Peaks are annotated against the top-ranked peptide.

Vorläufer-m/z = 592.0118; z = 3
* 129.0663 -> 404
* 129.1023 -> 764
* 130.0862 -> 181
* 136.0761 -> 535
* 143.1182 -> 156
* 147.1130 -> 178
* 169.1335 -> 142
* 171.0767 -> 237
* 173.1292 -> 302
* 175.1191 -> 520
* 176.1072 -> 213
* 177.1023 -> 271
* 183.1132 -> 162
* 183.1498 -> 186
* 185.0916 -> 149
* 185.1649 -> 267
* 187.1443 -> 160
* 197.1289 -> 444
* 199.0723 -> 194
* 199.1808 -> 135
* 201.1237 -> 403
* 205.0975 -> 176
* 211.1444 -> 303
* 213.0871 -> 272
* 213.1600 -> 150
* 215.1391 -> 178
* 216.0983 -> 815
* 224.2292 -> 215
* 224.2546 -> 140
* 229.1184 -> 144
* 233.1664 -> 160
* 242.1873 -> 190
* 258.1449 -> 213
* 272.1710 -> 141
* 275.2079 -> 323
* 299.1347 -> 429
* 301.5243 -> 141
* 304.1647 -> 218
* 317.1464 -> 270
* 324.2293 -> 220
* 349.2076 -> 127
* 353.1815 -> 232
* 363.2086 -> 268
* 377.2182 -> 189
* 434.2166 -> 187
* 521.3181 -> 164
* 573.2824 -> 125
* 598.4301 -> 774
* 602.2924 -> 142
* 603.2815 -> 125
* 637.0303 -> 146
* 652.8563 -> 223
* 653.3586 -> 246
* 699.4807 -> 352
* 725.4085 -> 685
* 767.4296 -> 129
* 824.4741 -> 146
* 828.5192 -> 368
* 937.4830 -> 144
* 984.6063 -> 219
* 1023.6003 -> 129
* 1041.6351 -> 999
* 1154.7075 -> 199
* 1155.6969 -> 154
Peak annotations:
mz,ion
1041.6351,y10
216.0983,b2
598.4301,y5
129.1023,y1-H2O
299.1347,b3-H2O
828.5192,y7
699.4807,y6
275.2079,y2
317.1464,b3
324.2293,internal-PLI
984.6063,y9
304.1647,internal-VGF
258.1449,internal-TVG
1154.7075,y11
199.0723,b2-NH3
130.0862,y1-NH3
147.1130,y1
521.3181,y10²⁺
602.2924,b6-H2O
603.2815,b6-NH3
Proposed sequence: TNTVGFIGGVETPLIKK
Estimated probability: 0.99
Modifications: none | Chemical formula: C81H136N20O24 | Bond coverage: 10 of 16 | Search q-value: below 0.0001 | Measured neutral mass: 1773.014 Da

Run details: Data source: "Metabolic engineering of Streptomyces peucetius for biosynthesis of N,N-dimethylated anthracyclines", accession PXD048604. The biological source of the sample is Streptomyces peucetius subsp. caesius. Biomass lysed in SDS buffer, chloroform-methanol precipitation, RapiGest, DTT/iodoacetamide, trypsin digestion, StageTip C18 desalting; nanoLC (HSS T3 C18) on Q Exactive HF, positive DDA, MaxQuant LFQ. Proteolysis was carried out with trypsin. The instrument was Q Exactive HF, and the fragmentation method was HCD.